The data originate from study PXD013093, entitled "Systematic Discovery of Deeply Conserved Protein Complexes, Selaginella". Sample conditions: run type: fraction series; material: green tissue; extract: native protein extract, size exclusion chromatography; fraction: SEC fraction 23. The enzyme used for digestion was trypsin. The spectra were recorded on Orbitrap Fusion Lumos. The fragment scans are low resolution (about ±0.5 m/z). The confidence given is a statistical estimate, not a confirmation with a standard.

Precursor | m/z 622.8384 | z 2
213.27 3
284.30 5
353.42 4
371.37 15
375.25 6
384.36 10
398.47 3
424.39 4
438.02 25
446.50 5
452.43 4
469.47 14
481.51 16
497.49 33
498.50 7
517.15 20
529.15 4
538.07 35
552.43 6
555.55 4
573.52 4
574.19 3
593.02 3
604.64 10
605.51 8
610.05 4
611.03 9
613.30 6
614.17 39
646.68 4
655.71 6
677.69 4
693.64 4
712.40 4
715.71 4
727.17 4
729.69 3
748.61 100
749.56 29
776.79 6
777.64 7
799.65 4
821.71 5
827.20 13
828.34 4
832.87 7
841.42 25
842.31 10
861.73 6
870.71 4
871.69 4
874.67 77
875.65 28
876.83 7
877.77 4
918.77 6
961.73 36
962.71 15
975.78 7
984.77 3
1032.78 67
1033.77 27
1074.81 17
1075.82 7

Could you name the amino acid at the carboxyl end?
Arginine, i.e. R.

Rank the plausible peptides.
1. AVLSPMEAATVR (high)

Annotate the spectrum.
y3 375.25, y4 446.50, y6 646.68, y7 777.64, y8 874.67, y8^2 438.02, y9 961.73, y9^2 481.51, y10 1074.81, y10^2 538.07, b3 284.30, b4 371.37, b8 799.65, b9 870.71, b4-H2O 353.42, parent-H2O^2 614.17, y8 13C 875.65, y9 13C 962.71, y10 13C 1075.82

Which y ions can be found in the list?
y3, y4, y6, y7, y8, y9 and y10.

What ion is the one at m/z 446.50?
m/z 446.50 is y4: the last 4 residues (ATVR), charge 1+.

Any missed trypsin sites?
Count: 0.